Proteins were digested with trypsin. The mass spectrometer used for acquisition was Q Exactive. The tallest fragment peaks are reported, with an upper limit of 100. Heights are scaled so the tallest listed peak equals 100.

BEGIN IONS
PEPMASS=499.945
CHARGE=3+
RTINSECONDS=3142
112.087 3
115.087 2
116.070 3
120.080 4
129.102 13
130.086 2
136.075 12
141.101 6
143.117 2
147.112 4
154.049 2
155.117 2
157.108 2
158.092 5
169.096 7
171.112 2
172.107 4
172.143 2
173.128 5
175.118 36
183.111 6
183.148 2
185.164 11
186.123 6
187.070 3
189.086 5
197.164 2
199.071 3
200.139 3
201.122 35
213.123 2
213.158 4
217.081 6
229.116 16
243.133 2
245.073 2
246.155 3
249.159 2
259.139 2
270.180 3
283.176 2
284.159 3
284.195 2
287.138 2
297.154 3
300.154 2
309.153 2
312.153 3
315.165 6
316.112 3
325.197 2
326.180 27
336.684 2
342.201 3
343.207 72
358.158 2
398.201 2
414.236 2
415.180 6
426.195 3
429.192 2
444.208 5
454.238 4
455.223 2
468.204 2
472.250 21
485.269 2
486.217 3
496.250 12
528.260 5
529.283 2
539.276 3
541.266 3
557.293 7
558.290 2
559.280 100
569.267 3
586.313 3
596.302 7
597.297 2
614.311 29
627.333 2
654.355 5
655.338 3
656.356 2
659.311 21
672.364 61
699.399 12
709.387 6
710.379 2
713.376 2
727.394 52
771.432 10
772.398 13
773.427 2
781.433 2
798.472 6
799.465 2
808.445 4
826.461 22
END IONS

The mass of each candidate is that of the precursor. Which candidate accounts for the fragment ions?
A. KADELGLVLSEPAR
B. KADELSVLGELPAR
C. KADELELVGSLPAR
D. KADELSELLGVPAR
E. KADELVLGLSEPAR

A
For the b and y ions, the match counts are 16 for A, 8 for B, 8 for C, 8 for D and 14 for E.

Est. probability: 99%
Fragment assignments: R-NH3 immonium 112.087; internal-PA-CO 141.101; internal-LG-CO 143.117; y1-H2O 157.108; y1-NH3 158.092; internal-PA 169.096; internal-LG 171.112; y3^2 172.107; a2 172.143; internal-LS-CO 173.128; y1 175.118; b2-NH3 183.111; internal-LV-CO 185.164; internal-AD 187.070; internal-SE-CO 189.086; internal-SE-H2O 199.071; b2 200.139; internal-LS 201.122; internal-LV 213.158; internal-SE 217.081; internal-EL 243.133; internal-DE 245.073; y2 246.155; internal-GLV 270.180; internal-LGL 284.195; b3-H2O 297.154; internal-ELG 300.154; b3 315.165; internal-ADE 316.112; y3-H2O 325.197; y3-NH3 326.180; y6^2 336.684; y3 343.207; internal-DEL 358.158; internal-DELG 415.180; b4-H2O 426.195; b4 444.208; y4-H2O 454.238; y4-NH3 455.223; y4 472.250; b5-H2O 539.276; y5-H2O 541.266; b5 557.293; y5 559.280; a6 586.313; b6-H2O 596.302; b6 614.311; y6-H2O 654.355; y6-NH3 655.338; y6 672.364; a7 699.399; b7-H2O 709.387; b7 727.394; y7 771.432; a8 798.472; b8-H2O 808.445; b8 826.461